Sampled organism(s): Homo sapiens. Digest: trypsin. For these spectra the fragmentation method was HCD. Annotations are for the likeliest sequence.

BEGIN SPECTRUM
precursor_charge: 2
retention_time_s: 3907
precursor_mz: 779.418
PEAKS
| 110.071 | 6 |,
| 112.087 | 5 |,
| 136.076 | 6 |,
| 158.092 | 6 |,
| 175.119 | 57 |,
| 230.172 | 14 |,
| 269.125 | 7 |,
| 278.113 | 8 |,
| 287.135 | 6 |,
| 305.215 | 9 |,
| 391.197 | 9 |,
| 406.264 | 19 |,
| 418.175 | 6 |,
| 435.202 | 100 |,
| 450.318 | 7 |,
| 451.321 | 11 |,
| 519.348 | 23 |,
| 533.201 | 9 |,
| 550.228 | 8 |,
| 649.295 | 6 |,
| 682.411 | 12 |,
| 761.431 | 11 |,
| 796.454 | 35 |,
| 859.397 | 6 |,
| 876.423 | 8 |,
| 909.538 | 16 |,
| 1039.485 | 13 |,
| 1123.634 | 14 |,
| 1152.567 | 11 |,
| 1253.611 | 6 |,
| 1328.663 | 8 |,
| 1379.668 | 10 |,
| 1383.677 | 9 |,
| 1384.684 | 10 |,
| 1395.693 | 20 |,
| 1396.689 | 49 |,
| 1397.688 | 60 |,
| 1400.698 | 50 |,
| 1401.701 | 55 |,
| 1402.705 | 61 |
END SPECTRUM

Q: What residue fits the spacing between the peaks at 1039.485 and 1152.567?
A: Gap of 113.082 observed, consistent with residue mass 113.084 for leucine or isoleucine (L/I).

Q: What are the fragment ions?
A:
m/z 175.119: y1+ +R
m/z 435.202: y3+ +ME
m/z 550.228: y4+ +D
m/z 649.295: y5+ +V
m/z 876.423: y7+ +NL
m/z 1039.485: y8+ +Y
m/z 1152.567: y9+ +I
m/z 406.264: b1+ +(+304.21)-T
m/z 519.348: b2+ +I
m/z 682.411: b3+ +Y
m/z 796.454: b4+ +N
m/z 909.538: b5+ +L
m/z 1123.634: b7+ +VD
m/z 158.092: y1-NH3+
m/z 287.135: y2-NH3+
m/z 418.175: y3-NH3+
m/z 533.201: y4-NH3+
m/z 859.397: y7-NH3+
m/z 278.113: int. YN
m/z 391.197: int. IYN
m/z 112.087: immonium R-NH3
m/z 136.076: immonium Y
m/z 305.215: tag ion

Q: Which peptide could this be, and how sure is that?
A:
1. (+304.21)-TIYNLVDMER	secure, 99%